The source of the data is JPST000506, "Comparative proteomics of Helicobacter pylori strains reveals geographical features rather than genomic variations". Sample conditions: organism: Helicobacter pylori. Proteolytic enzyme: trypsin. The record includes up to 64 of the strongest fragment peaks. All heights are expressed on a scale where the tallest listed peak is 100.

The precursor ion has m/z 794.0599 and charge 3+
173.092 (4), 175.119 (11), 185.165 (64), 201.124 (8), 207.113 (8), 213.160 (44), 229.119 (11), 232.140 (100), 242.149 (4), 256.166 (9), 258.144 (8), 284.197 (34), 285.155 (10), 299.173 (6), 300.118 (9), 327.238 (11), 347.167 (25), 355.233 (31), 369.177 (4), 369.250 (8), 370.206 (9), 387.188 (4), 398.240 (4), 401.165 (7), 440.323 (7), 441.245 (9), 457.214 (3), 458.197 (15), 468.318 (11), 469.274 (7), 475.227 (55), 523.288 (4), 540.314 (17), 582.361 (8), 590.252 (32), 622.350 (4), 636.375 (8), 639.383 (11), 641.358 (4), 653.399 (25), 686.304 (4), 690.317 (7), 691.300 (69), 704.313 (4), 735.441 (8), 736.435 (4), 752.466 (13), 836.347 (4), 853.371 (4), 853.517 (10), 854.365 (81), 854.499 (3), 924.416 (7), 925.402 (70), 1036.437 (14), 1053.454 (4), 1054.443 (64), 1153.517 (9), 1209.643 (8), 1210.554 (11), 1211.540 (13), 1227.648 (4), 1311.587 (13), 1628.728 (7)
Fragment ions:
m/z 232.140: y2
m/z 854.365: y7
m/z 925.402: y8
m/z 691.300: y6
m/z 185.165: a2
m/z 1054.443: y9
m/z 475.227: y4
m/z 213.160: b2
m/z 284.197: b3
m/z 590.252: y5
m/z 355.233: b4
m/z 653.399: b7
m/z 347.167: y3
m/z 458.197: y4-NH3
m/z 1036.437: y9-H2O
m/z 752.466: b8
m/z 1311.587: y12
m/z 468.318: b5
m/z 229.119: internal VE
m/z 327.238: a4
m/z 175.119: y1
m/z 285.155: internal NAV
m/z 853.517: b9
m/z 1153.517: y10
m/z 370.206: internal AAIN
m/z 256.166: internal AAI
m/z 636.375: b7-NH3
m/z 1209.643: b13-H2O
m/z 201.124: internal VT
m/z 258.144: internal TGV
m/z 582.361: b6
m/z 735.441: b8-NH3
m/z 440.323: a5
m/z 299.173: internal AIN
m/z 387.188: internal ETGV
m/z 242.149: internal VAA
m/z 1227.648: b13
m/z 398.240: internal INAV
m/z 836.347: y7-H2O
m/z 457.214: y4-H2O
Likeliest peptide: LVAAINAVTSETGVEAYTDQN(+0.98)GR (confidence 99%)
Modifications: deamidation on N21 | Elemental formula: C100H162N28O39 | Theoretical neutral mass: 2379.1554 Da | Bond coverage: 19 of 22 | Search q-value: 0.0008 | Order taken from the database: L1-V2, S10-E11, T12-G13